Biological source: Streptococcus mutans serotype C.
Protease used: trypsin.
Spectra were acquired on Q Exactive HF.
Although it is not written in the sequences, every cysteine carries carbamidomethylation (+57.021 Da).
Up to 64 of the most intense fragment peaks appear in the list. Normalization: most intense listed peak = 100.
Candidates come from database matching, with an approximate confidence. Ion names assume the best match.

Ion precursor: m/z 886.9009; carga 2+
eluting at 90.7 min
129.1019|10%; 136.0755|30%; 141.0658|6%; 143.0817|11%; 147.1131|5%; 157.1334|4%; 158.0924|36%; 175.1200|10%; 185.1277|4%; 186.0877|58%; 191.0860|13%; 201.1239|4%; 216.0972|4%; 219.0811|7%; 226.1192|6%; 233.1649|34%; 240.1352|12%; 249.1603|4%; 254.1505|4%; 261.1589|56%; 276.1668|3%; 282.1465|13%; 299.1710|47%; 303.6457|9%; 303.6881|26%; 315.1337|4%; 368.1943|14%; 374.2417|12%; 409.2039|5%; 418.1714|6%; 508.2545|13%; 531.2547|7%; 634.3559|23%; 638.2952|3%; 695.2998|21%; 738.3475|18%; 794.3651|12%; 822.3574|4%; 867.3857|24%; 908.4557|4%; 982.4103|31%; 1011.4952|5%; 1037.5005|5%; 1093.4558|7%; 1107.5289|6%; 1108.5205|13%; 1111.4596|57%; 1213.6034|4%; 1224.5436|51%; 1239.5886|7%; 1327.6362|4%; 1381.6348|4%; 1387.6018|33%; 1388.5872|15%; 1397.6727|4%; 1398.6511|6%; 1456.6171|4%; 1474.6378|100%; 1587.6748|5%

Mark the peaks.
y1 (175.12); y2 (276.17); y4 (508.25); y6 (738.35); y7 (867.39); y8 (982.41); y9 (1111.46); y10 (1224.54); y11 (1387.60); y12 (1474.64); y13 2+ (794.37); b2 (186.09); b3 (299.17); y9-H2O (1093.46); y12-H2O (1456.62); b3-NH3 (282.15); b4-H2O (368.19); b5-H2O (531.25); a2 (158.09); int(AI-CO) (157.13); int(AI) (185.13); int(IS) (201.12); imm. Y (136.08)

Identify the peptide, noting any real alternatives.
NAISYLQ[+0.9840]DETETMTR, 0.99

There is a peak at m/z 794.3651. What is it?
At m/z 794.3651 the ion is y13 2+, which denotes the last 13 residues (ISYLQDETETMTR), charge 2+.

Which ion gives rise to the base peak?
The peak at m/z 1474.6378 is the ion y12, which here means the last 12 residues (SYLQDETETMTR), charge 1+.